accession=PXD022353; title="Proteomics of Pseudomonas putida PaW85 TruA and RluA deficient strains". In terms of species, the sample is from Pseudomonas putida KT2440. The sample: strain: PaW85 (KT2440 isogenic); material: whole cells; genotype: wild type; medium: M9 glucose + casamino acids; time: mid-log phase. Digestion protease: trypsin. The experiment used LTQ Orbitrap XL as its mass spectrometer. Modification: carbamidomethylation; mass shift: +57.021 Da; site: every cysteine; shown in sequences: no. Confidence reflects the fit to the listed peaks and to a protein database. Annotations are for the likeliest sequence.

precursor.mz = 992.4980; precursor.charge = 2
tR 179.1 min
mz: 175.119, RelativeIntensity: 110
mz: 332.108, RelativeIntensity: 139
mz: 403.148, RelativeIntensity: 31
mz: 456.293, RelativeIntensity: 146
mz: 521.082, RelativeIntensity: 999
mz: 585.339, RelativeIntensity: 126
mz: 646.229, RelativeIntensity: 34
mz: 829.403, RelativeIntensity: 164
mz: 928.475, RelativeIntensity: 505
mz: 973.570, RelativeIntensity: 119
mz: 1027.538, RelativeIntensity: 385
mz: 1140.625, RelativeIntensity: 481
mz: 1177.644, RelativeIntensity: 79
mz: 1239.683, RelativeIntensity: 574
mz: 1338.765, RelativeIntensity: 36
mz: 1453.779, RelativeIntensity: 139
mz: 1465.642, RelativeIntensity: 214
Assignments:
  1239.683 y11
  928.475 y8
  1140.625 y10
  1027.538 y9
  829.403 y7
  456.293 y4
  1453.779 y13
  332.108 b3
  585.339 y5
  175.119 y1
  1338.765 y12
  646.229 b6
  403.148 b4
Ranking:
1) SEDAQDVVLVVEDEPAIR, 99%
Modifications: none | Chemical formula: C84H138N22O33 | Calculated mass: 1982.9797 Da | Error: +0.9 ppm | Explained intensity: 67% | Cleavages seen: 12 of 17 | Taxon: Pseudomonas putida | Neutral mass: 1982.981 Da | Stretches of unproven order: S1-D3, E12-D13, P15-I17